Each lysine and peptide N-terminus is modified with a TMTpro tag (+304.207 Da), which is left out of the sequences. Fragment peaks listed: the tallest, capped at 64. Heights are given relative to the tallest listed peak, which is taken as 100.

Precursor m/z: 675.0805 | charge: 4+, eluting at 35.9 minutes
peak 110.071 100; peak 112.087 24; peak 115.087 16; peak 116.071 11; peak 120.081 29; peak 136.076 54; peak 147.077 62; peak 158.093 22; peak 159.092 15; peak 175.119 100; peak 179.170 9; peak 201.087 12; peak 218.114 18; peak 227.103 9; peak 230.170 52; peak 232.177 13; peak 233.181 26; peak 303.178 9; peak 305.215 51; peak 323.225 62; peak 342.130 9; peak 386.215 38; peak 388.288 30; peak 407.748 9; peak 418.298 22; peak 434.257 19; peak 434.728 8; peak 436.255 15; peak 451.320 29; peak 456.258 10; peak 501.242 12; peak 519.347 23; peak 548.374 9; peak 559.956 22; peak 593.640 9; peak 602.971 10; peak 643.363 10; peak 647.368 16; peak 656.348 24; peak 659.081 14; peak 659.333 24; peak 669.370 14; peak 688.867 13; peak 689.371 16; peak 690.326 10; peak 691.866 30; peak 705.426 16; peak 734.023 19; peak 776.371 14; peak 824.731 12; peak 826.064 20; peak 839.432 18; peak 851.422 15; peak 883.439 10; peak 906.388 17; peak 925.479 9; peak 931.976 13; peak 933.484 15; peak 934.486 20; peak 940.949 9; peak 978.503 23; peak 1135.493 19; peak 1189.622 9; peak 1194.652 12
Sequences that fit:
  EYRDLTTAGAVTQCYRDM[Oxidation]GAR	0.90
Formula: C106[13C]7H182N32[15N]2O38S2; Precursor error: -1.6 ppm; Bonds covered: 6 of 20; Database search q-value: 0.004; Source protein: Large ribosomal subunit protein eL20 (RPL18A, Q02543); Organism: Homo sapiens; Precursor neutral mass: 2696.293 Da; Order not fixed by the main ion series: Y2-D4, L5-G9, V11-M18, G19-A20
Explained peaks: {"immonium R-NH3": 112.087, "immonium Y": 136.076, "y1-NH3": 158.093, "y1": 175.119, "y3": 303.178, "cleaved tag": 305.215, "y4-CH4SO": 386.215, "b1": 434.257, "b4++": 434.728, "y5-CH4SO": 501.242, "b9++": 656.348, "prec-CH4SO++++": 659.081, "prec-CH4SO++++ isotope": 659.333, "b10++": 691.866, "b4-NH3": 851.422}

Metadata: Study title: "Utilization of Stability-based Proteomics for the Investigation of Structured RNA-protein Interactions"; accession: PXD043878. Sample origin: Homo sapiens. Recorded for this sample: strain: LNCaP; material: nuclear lysate. Protein digestion was performed with trypsin. How were the spectra acquired? On Orbitrap Exploris 480, using HCD.